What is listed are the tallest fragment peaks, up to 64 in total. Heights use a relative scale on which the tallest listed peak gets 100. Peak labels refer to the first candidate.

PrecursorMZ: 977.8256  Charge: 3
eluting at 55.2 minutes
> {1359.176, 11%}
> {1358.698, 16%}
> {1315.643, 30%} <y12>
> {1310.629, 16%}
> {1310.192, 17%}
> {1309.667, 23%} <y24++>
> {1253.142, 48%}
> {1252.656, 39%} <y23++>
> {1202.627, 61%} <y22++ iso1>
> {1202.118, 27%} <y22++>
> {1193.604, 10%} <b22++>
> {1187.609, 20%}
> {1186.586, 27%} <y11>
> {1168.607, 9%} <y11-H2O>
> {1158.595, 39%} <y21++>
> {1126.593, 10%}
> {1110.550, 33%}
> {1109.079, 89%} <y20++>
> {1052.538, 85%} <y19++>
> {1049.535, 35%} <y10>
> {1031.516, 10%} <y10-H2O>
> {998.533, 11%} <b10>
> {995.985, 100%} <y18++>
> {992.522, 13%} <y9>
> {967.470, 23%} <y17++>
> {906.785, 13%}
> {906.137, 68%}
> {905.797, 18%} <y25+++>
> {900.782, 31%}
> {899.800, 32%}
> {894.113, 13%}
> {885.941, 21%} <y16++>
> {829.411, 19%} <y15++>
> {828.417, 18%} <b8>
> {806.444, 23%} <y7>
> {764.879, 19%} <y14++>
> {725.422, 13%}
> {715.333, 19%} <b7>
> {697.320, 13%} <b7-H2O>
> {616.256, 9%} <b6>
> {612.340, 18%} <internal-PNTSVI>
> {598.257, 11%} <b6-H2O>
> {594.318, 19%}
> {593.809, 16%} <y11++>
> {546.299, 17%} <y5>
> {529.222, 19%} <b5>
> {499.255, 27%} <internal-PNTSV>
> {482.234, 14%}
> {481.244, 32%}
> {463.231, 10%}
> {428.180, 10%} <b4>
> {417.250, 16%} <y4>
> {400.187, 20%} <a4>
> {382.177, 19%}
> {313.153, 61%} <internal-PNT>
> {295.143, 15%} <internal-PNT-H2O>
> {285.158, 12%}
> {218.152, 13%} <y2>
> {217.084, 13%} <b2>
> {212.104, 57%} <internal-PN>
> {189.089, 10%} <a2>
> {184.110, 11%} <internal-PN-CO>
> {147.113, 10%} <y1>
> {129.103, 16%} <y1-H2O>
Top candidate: TDPNTSVILGYIENVEHGADFIEQAAK
Posterior probability: 0.99
Modifications: none
Molecular formula: C129H199N33O45
Calculated monoisotopic mass: 2930.4298 Da
Error: +8.6 ppm
Explained intensity: 72%
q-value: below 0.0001
Protein: Acyl-CoA synthetase (C3Y92_09500, A0A4P6HLJ4)
Location: 206-232
Order not shown by the fragments: T1-D2, N14-V15, A19-D20, F21-I22, Q24-A25

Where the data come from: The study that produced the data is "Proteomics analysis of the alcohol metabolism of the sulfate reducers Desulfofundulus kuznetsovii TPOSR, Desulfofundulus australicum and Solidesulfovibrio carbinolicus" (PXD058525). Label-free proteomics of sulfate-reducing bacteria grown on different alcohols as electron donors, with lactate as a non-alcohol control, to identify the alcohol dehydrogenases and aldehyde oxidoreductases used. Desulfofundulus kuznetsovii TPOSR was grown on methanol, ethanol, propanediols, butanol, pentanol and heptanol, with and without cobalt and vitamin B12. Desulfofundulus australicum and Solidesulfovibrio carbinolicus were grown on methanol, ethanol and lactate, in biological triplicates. Conditions of this sample: material: cells; genotype: wild type; treatment: electron donor: methanol; dose: 20 mM; medium: sulfate basal medium with cobalt and vitamin B12; time: mid-exponential phase. Digestion was done with trypsin. Run on Orbitrap Exploris 480, fragmented with HCD.